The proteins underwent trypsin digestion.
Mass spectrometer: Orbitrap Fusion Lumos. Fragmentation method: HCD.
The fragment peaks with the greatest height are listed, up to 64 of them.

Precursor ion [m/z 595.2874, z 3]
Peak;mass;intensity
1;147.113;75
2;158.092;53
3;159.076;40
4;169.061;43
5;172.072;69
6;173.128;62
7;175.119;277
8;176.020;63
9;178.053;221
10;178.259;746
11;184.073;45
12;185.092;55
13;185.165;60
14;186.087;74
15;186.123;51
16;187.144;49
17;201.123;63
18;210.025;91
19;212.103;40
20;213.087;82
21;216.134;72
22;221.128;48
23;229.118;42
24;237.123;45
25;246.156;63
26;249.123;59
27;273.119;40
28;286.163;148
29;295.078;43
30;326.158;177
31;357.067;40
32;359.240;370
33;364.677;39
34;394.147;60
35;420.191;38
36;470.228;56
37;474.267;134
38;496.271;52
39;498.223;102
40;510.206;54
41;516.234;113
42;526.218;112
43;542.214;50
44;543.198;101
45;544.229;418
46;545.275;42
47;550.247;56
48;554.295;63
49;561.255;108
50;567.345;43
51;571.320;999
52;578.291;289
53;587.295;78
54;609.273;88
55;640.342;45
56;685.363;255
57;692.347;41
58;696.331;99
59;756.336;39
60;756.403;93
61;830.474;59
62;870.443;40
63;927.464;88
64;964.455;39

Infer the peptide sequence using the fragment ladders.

For the precursor at m/z 595.2874 in charge state 3+, the neutral mass is 1782.840 Da.

y ladder as read from the C-terminus, with water plus a proton (19.018) as the base:
y1 175.119: +156.101 = R
y2 246.156: +71.037 = A
y3 359.240: +113.084 = L/I
y4 474.267: +115.027 = D
y5 571.320: +97.053 = P
y6 685.363: +114.043 = N
y7 756.403: +71.040 = A
y8 870.443: +114.040 = N
y9 927.464: +57.021 = G
End of the y ladder to MH+: 856.38 = a gap of unknown composition

b ladder, read from the N-terminal end, beginning with a proton (1.007):
b2 216.134: +215.127 = a gap that may be K + S (this step gives no order)
b4 510.206: +294.072 = tentatively M(+15.99) + M(+15.99)
b5 609.273: +99.067 = V
b6 756.336: +147.063 = F

Given the precursor mass, the b ion at 756.336 and the y ion at 927.464 break bonds that are 101.05 apart: T

That gives [gap 215.127][gap 294.072]VFTGNANPDLAR; these steps do not settle the rest. L is written for L/I.

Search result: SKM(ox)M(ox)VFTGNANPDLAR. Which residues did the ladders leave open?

SK weighs 215.127, for the gap of 215.127.
M(ox)M(ox) weighs 294.071, for the gap of 294.072.
Whole peptide: calculated 1782.839 Da, measured 1782.840.

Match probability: 0.99
What each peak is: 571.32 = y_5, 359.24 = y_3, 175.12 = y_1, 685.36 = y_6, 286.16 = y_5^2, 474.27 = y_4, 756.40 = y_7, 609.27 = b_5, 927.46 = y_9, 213.09 = int. PD, 186.09 = int. NA, 216.13 = b_2, 172.07 = int. GN, 201.12 = int. DL-28, 246.16 = y_2, 554.30 = y_5-17, 394.15 = int. M(ox)M(ox)V, 249.12 = int. FT, 550.25 = b_10^2, 185.09 = int. PD-28, 510.21 = b_4, 158.09 = y_1-17, 221.13 = int. FT-28, 295.08 = int. M(ox)M(ox), 545.28 = b_5-64, 229.12 = int. DL, 692.35 = b_6-64, 212.10 = int. NP, 870.44 = y_8, 159.08 = int. TG, 273.12 = int. TGN, 964.46 = b_9-64, 756.34 = b_6, 420.19 = b_7-18^2